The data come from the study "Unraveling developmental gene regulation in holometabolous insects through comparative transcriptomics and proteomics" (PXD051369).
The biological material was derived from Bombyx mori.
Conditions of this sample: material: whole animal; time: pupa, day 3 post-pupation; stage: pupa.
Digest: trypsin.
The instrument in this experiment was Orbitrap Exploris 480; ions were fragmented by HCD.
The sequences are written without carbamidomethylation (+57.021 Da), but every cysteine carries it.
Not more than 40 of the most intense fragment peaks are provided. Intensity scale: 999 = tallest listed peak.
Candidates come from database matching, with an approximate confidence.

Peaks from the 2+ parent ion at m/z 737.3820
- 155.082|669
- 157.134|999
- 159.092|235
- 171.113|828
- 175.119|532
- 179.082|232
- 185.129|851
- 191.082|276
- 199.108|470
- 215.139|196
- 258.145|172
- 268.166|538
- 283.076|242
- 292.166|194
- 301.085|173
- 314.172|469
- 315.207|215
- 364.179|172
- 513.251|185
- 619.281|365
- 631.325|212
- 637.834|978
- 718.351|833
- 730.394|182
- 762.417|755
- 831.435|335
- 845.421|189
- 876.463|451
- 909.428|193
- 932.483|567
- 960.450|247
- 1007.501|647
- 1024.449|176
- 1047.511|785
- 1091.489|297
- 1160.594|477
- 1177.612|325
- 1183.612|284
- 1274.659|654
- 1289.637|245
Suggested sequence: ALELDTIVNASGDR
ID confidence: 99%
Mods: none
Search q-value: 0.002
Taxon: Bombyx mori
Termini: one end was not made by the enzyme
Stretches of unproven order: A1-L2, N9-D13
Marked peaks:
- 155.082|669 (?)
- 157.134|999 (a2)
- 159.092|235 (?)
- 171.113|828 (?)
- 175.119|532 (y1)
- 179.082|232 (?)
- 185.129|851 (b2)
- 191.082|276 (?)
- 199.108|470 (?)
- 215.139|196 (?)
- 258.145|172 (?)
- 268.166|538 (?)
- 283.076|242 (?)
- 292.166|194 (?)
- 301.085|173 (?)
- 314.172|469 (b3)
- 315.207|215 (?)
- 364.179|172 (?)
- 513.251|185 (?)
- 619.281|365 (y6)
- 631.325|212 (?)
- 637.834|978 (?)
- 718.351|833 (y7)
- 730.394|182 (?)
- 762.417|755 (?)
- 831.435|335 (y8)
- 845.421|189 (?)
- 876.463|451 (?)
- 909.428|193 (?)
- 932.483|567 (y9)
- 960.450|247 (?)
- 1007.501|647 (?)
- 1024.449|176 (?)
- 1047.511|785 (y10)
- 1091.489|297 (?)
- 1160.594|477 (y11)
- 1177.612|325 (?)
- 1183.612|284 (?)
- 1274.659|654 (?)
- 1289.637|245 (y12)